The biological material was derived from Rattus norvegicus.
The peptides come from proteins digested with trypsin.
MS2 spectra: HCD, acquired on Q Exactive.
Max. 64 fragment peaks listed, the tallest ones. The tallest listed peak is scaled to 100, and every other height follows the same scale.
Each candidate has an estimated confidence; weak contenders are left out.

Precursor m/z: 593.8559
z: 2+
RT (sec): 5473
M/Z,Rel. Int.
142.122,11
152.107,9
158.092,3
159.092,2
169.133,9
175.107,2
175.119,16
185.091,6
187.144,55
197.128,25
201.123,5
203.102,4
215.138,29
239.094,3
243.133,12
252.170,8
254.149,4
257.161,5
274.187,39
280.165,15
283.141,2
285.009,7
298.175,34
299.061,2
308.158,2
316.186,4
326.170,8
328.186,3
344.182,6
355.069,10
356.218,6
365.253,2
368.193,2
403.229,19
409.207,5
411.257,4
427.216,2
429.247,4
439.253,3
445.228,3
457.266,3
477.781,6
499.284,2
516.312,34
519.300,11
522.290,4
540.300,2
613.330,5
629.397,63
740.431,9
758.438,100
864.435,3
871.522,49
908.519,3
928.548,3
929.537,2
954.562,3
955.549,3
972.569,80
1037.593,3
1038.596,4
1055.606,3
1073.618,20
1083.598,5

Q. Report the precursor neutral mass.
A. It is 1185.697 Da, since (m/z − 1.00728) × 2 gives that value.

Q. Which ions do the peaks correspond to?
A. 758.438: y6; 972.569: y8; 629.397: y5; 187.144: a2; 871.522: y7; 274.187: y2; 516.312: y4; 298.175: b3-18; 215.138: b2; 197.128: b2-18; 1073.618: y9; 403.229: y3; 175.119: y1; 243.133: int. LE; 740.431: y6-18; 326.170: int. TLE-18; 344.182: int. TLE; 185.091: int. TT-18; 477.781: y8-18^2; 356.218: int. LEL; 257.161: y2-17; 316.186: b3; 411.257: b4-18; 203.102: int. TT; 445.228: int. TTLE; 1055.606: y9-18; 955.549: y8-17; 954.562: y8-18; 158.092: y1-17; 457.266: int. TLEL; 175.107: int. TT-28; 540.300: b5-18; 499.284: y4-17

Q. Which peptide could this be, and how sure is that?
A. LTTLELLEVR 0.99

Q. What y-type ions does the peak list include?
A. y1, y2, y3, y4, y5, y6, y7, y8 and y9.

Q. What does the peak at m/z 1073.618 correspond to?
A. The signal at m/z 1073.618 is annotated y9: the last 9 residues (TTLELLEVR), charge 1+.

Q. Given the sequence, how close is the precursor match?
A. Error +0.3 ppm vs. calculated m/z 593.8557.

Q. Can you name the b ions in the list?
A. b2 and b3.